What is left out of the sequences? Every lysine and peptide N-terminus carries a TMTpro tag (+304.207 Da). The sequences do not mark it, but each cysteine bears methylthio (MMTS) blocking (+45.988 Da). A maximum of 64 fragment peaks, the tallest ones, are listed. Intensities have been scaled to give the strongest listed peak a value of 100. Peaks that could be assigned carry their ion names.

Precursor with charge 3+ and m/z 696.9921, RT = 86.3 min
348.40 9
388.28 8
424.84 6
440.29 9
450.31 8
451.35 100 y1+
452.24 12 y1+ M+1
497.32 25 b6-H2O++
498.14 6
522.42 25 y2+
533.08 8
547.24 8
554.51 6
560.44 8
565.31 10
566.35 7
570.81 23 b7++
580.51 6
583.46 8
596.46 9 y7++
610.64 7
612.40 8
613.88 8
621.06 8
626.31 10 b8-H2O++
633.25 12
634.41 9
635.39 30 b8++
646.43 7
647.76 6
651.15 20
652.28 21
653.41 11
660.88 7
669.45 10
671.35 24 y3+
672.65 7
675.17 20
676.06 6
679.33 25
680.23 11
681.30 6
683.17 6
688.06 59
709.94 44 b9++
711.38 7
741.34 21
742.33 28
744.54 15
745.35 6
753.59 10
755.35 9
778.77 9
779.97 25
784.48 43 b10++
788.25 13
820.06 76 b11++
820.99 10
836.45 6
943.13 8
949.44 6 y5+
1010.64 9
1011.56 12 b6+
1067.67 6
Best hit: EYEATLEECCAK (99%)
PTMs: only the fixed ones
Explained intensity: 44%
Bonds covered: 7 of 11
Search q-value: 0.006
Source protein: Albumin (ALB, P02769)
Residues: 375-386
Organism: Bos taurus

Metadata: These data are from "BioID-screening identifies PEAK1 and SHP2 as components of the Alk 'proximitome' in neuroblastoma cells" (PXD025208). Origin (species): Homo sapiens. Streptavidin pull-down of biotinylated proteins, on-bead LysC/trypsin digestion, TMTpro 16-plex labelling, high-pH reversed-phase fractionation into 5 fractions; nanoLC C18 on Orbitrap Fusion Lumos, SPS-MS3 reporter quantitation. Experimental condition: strain: neuroblastoma cell line expressing inducible ALK-BirA*; material: cells; extract: streptavidin pull-down of biotinylated proteins. Proteins were digested with trypsin. Setup: Orbitrap Fusion Lumos, CID. Expect fragment mass errors of up to 0.5 m/z.